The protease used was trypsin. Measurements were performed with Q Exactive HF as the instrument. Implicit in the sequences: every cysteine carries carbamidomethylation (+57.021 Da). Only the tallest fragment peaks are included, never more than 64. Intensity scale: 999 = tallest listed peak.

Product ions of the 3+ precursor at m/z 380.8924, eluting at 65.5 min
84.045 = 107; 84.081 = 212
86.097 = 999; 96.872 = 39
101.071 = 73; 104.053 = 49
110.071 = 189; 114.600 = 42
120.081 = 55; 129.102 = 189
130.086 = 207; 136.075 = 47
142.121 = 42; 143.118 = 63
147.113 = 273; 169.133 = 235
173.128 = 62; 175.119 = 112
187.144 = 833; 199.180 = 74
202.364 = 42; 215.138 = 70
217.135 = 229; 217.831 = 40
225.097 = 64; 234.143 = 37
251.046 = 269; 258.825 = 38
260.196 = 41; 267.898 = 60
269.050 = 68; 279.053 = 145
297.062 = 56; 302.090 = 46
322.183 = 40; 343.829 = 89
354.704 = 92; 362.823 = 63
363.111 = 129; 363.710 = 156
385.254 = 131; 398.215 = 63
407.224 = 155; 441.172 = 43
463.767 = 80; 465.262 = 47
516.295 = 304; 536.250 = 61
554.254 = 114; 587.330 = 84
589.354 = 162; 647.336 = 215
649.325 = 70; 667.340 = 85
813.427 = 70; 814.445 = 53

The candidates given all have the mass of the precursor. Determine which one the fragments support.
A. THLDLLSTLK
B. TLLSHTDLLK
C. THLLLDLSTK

Answer: B
b and y ions that find a matching peak: 2 for A, 8 for B and 1 for C.

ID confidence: almost certain
Peak identities: 84.081 immonium K-NH3, 86.097 immonium L/I, 110.071 immonium H, 129.102 y1-H2O, 130.086 y1-NH3, 147.113 y1, 187.144 y3++, 215.138 b2, 225.097 SH internal, 260.196 y2, 354.704 y6-H2O++, 363.710 y6++, 407.224 y7++, 441.172 SHTD internal, 463.767 y8++, 589.354 y5